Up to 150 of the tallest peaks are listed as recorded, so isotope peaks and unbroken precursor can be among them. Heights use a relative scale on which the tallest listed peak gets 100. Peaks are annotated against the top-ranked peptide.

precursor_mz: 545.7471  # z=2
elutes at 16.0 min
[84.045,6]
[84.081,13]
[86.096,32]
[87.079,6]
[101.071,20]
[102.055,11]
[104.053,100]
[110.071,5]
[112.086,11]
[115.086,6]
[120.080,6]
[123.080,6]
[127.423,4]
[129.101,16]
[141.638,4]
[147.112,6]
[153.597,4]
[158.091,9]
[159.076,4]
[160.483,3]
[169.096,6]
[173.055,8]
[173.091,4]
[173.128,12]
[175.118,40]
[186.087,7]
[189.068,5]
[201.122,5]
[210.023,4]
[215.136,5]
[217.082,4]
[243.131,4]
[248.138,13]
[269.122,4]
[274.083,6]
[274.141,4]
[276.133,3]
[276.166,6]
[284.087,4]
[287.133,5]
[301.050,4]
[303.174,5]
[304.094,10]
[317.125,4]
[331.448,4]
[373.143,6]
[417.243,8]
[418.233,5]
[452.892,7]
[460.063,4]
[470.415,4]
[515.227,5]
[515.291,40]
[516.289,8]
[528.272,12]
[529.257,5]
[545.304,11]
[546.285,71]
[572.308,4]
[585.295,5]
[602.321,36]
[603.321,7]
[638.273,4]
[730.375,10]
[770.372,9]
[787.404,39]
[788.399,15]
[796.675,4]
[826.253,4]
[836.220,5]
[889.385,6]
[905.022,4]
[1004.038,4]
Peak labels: 175.118 (y1); 276.166 (y2); 515.291 (y5); 602.321 (y6); 730.375 (y7); 787.404 (y8); 173.055 (b2); 304.094 (b3); 158.091 (y1-NH3); 585.295 (y6-NH3); 770.372 (y8-NH3); 169.096 (int. PA); 173.091 (int. AT); 186.087 (int. GQ); 189.068 (int. GM); 317.125 (int. MGQ); 84.045 (imm(Q-NH3)); 101.071 (imm(Q)); 104.053 (imm(M)); 112.086 (imm(R-NH3)); 516.289 (y5 iso1); 603.321 (y6 iso1)
Sequences that fit:
1) DGMGQSPAATR (prob. 99%)
Modified residues: none
Molecular formula: C42H71N15O17S
Theoretical neutral mass: 1089.4873 Da
Matched intensity: 49%
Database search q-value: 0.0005
From protein: Urease subunit alpha (ureC, A0A0K2G9Q9)
Protein positions: 52-62
Observed mass: 1089.480 Da

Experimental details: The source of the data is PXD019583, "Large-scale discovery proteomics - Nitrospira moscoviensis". This one is from Nitrospira moscoviensis. Sample details: run type: fraction series; strain: M-1; genome: NZ_CP011801.1; material: cells; medium: NOB mineral salts medium with nitrite; setting: membrane bioreactor, steady state; extract: soluble protein fraction, high pH reversed-phase fractionated; fraction: high pH fraction 1. Proteolysis was carried out with trypsin. The instrument was Q Exactive.